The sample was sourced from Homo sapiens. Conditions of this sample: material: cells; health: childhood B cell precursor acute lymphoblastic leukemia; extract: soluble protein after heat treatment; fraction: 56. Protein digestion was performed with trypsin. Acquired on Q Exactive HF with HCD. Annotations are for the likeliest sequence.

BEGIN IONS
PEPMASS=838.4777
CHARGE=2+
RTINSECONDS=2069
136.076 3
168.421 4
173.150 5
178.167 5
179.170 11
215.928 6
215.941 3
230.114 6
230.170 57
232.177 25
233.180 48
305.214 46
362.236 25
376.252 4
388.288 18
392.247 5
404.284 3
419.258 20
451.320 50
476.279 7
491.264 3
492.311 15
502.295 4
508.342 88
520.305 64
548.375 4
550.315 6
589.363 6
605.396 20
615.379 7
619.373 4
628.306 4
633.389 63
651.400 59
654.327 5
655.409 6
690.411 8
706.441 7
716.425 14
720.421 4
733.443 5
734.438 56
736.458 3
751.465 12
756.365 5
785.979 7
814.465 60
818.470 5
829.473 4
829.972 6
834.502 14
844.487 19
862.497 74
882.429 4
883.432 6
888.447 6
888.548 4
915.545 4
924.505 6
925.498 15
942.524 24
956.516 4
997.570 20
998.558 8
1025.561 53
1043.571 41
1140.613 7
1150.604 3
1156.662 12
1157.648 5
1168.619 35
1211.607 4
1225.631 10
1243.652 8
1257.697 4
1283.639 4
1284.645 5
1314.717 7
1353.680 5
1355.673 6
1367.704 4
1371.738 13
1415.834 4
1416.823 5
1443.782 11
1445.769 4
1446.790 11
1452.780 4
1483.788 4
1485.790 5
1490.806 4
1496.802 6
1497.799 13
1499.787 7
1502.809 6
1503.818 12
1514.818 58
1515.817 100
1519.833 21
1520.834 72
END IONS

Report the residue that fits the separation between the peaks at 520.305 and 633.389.
Gap 113.084: leucine or isoleucine (L/I), residue mass 113.084.

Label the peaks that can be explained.
136.076 -> imm. Y, 230.114 -> int TQ, 305.214 -> tag ion, 362.236 -> b1, 419.258 -> b2, 451.320 -> y1, 492.311 -> a3, 502.295 -> b3-H2O, 508.342 -> y2, 520.305 -> b3, 605.396 -> a4, 615.379 -> b4-H2O, 633.389 -> b4, 651.400 -> y3, 706.441 -> a5, 716.425 -> b5-H2O, 734.438 -> b5, 814.465 -> y4, 829.473 -> prec-H2O²⁺, 829.972 -> prec-NH3²⁺, 834.502 -> a6, 844.487 -> b6-H2O, 862.497 -> b6, 924.505 -> y5-H2O, 925.498 -> y5-NH3, 942.524 -> y5, 997.570 -> a7, 1025.561 -> b7, 1043.571 -> y6, 1150.604 -> b8-H2O, 1156.662 -> y7, 1168.619 -> b8, 1225.631 -> b9, 1257.697 -> y8, 1314.717 -> y9

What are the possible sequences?
  [+304.2071]-GGTLTQYE[+14.0157]GK[+304.2071], good, 90%

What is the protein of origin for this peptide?
UTP--glucose-1-phosphate uridylyltransferase (UGP2, Q16851), residues 292 to 301.

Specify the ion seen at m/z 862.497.
That's b6 at m/z 862.497, in other words the first 6 residues (GGTLTQ), charge 1+.